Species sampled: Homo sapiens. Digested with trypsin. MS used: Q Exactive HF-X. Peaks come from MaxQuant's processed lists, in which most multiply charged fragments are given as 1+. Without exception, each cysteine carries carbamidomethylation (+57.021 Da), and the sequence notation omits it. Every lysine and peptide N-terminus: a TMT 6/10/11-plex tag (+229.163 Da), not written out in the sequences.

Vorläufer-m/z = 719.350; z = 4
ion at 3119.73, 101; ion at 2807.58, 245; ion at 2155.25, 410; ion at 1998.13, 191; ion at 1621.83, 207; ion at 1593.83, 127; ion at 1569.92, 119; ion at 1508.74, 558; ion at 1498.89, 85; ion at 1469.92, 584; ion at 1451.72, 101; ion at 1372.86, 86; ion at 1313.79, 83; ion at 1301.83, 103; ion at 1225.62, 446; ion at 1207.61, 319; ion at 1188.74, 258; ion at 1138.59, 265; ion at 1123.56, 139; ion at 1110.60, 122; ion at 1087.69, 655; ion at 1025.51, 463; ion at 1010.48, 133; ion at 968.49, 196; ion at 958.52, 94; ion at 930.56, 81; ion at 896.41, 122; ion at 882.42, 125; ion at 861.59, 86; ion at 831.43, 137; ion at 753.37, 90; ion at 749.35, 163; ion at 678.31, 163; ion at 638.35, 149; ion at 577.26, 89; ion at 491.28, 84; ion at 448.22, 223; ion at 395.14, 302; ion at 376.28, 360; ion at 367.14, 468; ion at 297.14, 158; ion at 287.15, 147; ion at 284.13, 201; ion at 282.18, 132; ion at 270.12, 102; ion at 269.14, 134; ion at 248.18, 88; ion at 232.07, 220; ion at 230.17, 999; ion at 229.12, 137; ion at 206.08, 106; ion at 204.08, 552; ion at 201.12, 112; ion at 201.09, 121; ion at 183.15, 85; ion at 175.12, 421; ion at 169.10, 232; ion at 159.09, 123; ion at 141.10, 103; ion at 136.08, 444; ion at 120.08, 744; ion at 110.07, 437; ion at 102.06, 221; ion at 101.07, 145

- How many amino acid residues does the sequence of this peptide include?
  Length: 24 residues.

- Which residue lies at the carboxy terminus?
  That is arginine (R).

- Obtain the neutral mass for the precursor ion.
  Result 2873.371 Da; calc: (m/z − 1.00728) × 4.

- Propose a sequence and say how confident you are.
  QLCAEHGISPEGIVEEFATEGTDR, 0.99

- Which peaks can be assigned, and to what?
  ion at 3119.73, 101 [none]; ion at 2807.58, 245 [none]; ion at 2155.25, 410 [none]; ion at 1998.13, 191 [none]; ion at 1621.83, 207 [b13]; ion at 1593.83, 127 [a13]; ion at 1569.92, 119 [none]; ion at 1508.74, 558 [b12]; ion at 1498.89, 85 [none]; ion at 1469.92, 584 [none]; ion at 1451.72, 101 [b11]; ion at 1372.86, 86 [none]; ion at 1313.79, 83 [none]; ion at 1301.83, 103 [none]; ion at 1225.62, 446 [b9]; ion at 1207.61, 319 [b9-H2O]; ion at 1188.74, 258 [none]; ion at 1138.59, 265 [b8]; ion at 1123.56, 139 [none]; ion at 1110.60, 122 [a8]; ion at 1087.69, 655 [none]; ion at 1025.51, 463 [b7]; ion at 1010.48, 133 [none]; ion at 968.49, 196 [b6]; ion at 958.52, 94 [none]; ion at 930.56, 81 [none]; ion at 896.41, 122 [y8]; ion at 882.42, 125 [none]; ion at 861.59, 86 [none]; ion at 831.43, 137 [b5]; ion at 753.37, 90 [none]; ion at 749.35, 163 [y7]; ion at 678.31, 163 [y6]; ion at 638.35, 149 [none]; ion at 577.26, 89 [y5]; ion at 491.28, 84 [none]; ion at 448.22, 223 [y4]; ion at 395.14, 302 [none]; ion at 376.28, 360 [none]; ion at 367.14, 468 [none]; ion at 297.14, 158 [none]; ion at 287.15, 147 [none]; ion at 284.13, 201 [PEG internal]; ion at 282.18, 132 [none]; ion at 270.12, 102 [none]; ion at 269.14, 134 [none]; ion at 248.18, 88 [none]; ion at 232.07, 220 [none]; ion at 230.17, 999 [whole tag]; ion at 229.12, 137 [none]; ion at 206.08, 106 [none]; ion at 204.08, 552 [none]; ion at 201.12, 112 [none]; ion at 201.09, 121 [none]; ion at 183.15, 85 [none]; ion at 175.12, 421 [y1]; ion at 169.10, 232 [none]; ion at 159.09, 123 [none]; ion at 141.10, 103 [none]; ion at 136.08, 444 [none]; ion at 120.08, 744 [immonium F]; ion at 110.07, 437 [immonium H]; ion at 102.06, 221 [immonium E]; ion at 101.07, 145 [immonium Q]

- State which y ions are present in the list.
  y1, y4, y5, y6, y7 and y8.

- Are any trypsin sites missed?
  There are none.

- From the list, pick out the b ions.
  b5, b6, b7, b8, b9, b11, b12 and b13.

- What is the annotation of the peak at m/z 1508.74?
  The ion b12 gives the peak at m/z 1508.74; it corresponds to the first 12 residues (QLCAEHGISPEG), charge 1+.